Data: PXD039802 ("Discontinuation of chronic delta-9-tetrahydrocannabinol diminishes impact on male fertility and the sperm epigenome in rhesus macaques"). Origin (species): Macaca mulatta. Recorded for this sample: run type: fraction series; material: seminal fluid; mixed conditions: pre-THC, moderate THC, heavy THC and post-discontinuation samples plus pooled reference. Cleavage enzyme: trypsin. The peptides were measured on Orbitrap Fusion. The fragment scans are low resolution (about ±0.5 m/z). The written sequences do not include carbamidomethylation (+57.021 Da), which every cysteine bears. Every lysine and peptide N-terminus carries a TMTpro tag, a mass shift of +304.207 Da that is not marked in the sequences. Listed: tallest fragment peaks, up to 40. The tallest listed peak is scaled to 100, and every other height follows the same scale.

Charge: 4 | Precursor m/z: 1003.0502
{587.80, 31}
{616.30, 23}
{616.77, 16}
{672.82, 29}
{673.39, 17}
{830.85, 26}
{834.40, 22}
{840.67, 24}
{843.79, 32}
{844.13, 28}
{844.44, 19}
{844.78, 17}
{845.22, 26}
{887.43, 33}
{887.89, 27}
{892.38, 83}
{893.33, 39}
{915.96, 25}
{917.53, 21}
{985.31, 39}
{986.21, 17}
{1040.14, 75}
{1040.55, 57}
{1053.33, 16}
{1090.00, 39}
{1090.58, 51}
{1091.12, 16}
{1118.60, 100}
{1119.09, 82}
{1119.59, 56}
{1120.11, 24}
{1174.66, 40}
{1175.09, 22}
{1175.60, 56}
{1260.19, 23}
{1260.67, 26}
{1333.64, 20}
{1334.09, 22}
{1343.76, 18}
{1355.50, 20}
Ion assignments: 892.38 y8, 985.31 y15++, 1090.58 y17++ +PL, 1118.60 y18++ +G, 1175.60 y19++ +L, 1333.64 y23++, 834.40 b5, 1174.66 b8 +INI, 915.96 b16++, 893.33 y8 iso1
Proposed sequence: TITDVINIGIGGSDLGPLMVTEALKPYSSEGPR (fairly high, 90%)
PTMs: only the fixed ones
Calculated mass: 4008.1739 Da
Mass error: -0.5 ppm
Intensity explained: 35%
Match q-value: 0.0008
From protein: Glucose-6-phosphate isomerase (GPI, A0A1D5Q5F5)
Position in protein: 190-222
Precursor neutral mass: 4008.172 Da